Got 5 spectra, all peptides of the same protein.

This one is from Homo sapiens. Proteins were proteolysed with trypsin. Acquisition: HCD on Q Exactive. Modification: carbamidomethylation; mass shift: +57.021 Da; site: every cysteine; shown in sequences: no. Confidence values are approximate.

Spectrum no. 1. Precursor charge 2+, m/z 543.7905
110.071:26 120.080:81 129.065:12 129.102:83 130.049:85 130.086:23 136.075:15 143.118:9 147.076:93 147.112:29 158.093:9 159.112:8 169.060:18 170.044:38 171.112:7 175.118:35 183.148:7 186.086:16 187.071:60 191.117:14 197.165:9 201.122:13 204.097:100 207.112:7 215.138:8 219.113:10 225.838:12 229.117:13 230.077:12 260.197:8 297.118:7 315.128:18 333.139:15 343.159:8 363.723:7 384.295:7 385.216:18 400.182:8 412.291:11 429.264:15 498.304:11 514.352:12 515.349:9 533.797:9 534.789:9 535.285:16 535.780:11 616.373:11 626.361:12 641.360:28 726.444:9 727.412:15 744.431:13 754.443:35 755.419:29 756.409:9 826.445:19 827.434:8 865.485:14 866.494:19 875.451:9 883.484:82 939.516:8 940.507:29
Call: KLGINDIEGQ
Confidence in the match: 0.99
What each peak is:
129.065  y1-H2O
130.049  y1-NH3
143.118  internal-LG-CO
147.076  y1
171.112  internal-LG
186.086  y2-H2O
187.071  y2-NH3
201.122  internal-DI-CO
204.097  y2
229.117  internal-DI
230.077  internal-ND
315.128  y3-H2O
333.139  y3
343.159  internal-IND
384.295  a4
400.182  internal-GIND
412.291  b4
534.789  p-H2O 2+
641.360  b6
726.444  a7
754.443  b7
883.484  b8
940.507  b9

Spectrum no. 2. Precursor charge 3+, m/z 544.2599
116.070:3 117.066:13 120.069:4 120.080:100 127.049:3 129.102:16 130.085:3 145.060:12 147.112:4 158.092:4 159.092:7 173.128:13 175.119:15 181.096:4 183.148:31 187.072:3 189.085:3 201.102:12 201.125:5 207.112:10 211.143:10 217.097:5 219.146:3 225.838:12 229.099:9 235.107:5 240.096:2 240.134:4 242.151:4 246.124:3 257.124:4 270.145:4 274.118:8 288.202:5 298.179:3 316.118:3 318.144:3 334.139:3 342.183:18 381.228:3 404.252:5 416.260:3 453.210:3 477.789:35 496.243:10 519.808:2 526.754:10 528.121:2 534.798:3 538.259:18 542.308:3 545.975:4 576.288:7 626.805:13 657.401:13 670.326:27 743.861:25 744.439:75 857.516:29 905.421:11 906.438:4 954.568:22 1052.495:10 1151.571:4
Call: GSFSTVFGEEWKEK
Confidence in the match: 0.99
What each peak is:
117.066  a2
120.080  imm. F
127.049  b2-H2O
129.102  y1-H2O
130.085  y1-NH3
145.060  b2
147.112  y1
159.092  imm. W
274.118  b3-H2O
334.139  internal-FGE
404.252  y3
496.243  y12 3+
526.754  y8 2+
538.259  p-H2O 3+
576.288  y9 2+
626.805  y10 2+
670.326  y11 2+
743.861  y12 2+
905.421  y7
1052.495  y8
1151.571  y9

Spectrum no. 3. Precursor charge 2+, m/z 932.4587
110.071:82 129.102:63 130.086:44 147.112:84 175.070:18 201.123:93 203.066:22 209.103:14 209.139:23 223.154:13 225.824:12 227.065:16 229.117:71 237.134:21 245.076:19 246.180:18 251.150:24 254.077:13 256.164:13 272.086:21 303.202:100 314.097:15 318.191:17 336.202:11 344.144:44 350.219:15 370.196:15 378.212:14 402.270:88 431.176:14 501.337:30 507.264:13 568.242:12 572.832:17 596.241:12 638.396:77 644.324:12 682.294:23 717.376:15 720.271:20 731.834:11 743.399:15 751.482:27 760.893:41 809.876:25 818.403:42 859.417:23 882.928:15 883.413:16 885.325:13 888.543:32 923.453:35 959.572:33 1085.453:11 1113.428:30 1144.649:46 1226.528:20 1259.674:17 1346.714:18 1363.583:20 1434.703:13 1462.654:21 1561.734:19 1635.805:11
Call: VEDSSSN[Deamidated]GQAHIHVVGVK
Confidence in the match: 0.99
What each peak is:
110.071  imm. H
129.102  y1-H2O
130.086  y1-NH3
147.112  y1
175.070  internal-SS
201.123  a2
203.066  internal-DS
209.103  internal-AH
209.139  internal-HV-CO
223.154  internal-HI-CO
227.065  internal-ED-H2O
229.117  b2
237.134  internal-HV
245.076  internal-ED
246.180  y2
251.150  internal-HI
256.164  internal-VVG
303.202  y3
336.202  internal-HVV
344.144  b3
350.219  internal-IHV
402.270  y4
431.176  b4
501.337  y5
572.832  y11 2+
638.396  y6
682.294  b13 2+
717.376  y14 2+
720.271  b7
731.834  b14 2+
751.482  y7
760.893  y15 2+
809.876  b16 2+
818.403  y16 2+
859.417  b17 2+
882.928  y17 2+
888.543  y8
923.453  p-H2O 2+
959.572  y9
1085.453  a11
1113.428  b11
1144.649  y11
1226.528  b12
1259.674  y12
1346.714  y13
1363.583  b13
1462.654  b14
1561.734  b15
1635.805  y16

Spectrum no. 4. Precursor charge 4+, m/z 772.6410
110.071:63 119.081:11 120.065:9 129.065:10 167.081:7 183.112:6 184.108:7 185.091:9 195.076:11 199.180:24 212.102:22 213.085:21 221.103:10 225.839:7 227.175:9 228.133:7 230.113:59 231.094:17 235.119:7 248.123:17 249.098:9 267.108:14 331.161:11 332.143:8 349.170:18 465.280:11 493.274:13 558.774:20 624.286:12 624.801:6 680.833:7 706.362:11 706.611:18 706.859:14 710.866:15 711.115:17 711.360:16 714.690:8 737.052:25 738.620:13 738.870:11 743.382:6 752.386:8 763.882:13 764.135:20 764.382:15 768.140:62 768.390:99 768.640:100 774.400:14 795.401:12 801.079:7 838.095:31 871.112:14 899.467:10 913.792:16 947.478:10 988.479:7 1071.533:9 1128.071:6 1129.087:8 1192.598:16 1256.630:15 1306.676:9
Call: LIEHPSSSHQMLSEIRPQAIEQVQTQT
Confidence in the match: 0.99
What each peak is:
110.071  imm. H
120.065  y1
167.081  internal-PS-H2O
185.091  internal-PS
199.180  a2
227.175  b2
228.133  internal-QV
230.113  y2-H2O
231.094  y2-NH3
235.119  internal-HP
248.123  y2
249.098  internal-EH-H2O
267.108  internal-EH
331.161  y3-H2O
332.143  y3-NH3
349.170  y3
465.280  a4
493.274  b4
558.774  b10 2+
624.286  b11 2+
680.833  b12 2+
714.690  b19 3+
752.386  b20 3+
764.382  b7
768.140  p-H2O 4+
768.390  p-NH3 4+
768.640  p-NH3 4+ 13C
795.401  b21 3+
838.095  b22 3+
871.112  b23 3+
913.792  b24 3+
947.478  b25 3+
988.479  b9
1071.533  b19 2+
1128.071  b20 2+
1192.598  b21 2+
1256.630  b22 2+

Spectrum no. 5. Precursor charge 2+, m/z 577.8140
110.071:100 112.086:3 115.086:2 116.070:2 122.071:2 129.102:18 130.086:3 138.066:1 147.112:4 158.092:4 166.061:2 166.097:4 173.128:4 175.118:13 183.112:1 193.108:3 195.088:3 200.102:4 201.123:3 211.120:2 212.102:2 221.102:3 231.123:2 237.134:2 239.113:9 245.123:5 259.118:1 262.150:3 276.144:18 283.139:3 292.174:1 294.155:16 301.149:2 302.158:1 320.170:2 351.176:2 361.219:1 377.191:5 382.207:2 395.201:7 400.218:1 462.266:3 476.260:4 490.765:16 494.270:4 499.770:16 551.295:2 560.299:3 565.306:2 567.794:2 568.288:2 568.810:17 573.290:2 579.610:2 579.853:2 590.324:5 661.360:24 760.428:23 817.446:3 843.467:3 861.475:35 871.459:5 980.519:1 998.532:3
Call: GVHTVAQTVSR
Confidence in the match: 0.99
What each peak is:
110.071  imm. H
112.086  imm. R-NH3
129.102  a2
158.092  y1-NH3
173.128  internal-TV-CO
175.118  y1
183.112  internal-TV-H2O
200.102  internal-AQ
201.123  internal-TV
211.120  internal-HT-CO
221.102  internal-HT-H2O
237.134  internal-VH
239.113  internal-HT
245.123  y2-NH3
262.150  y2
276.144  b3-H2O
283.139  internal-AQT-H2O
294.155  b3
301.149  internal-AQT
361.219  y3
377.191  b4-H2O
395.201  b4
400.218  internal-TVAQ
462.266  y4
476.260  b5-H2O
494.270  b5
499.770  y9 2+
565.306  b6
568.810  p-H2O 2+
590.324  y5
661.360  y6
760.428  y7
843.467  y8-H2O
861.475  y8
980.519  b10
998.532  y9

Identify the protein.
AT-rich interactive domain-containing protein 2 (ARID2, Q68CP9).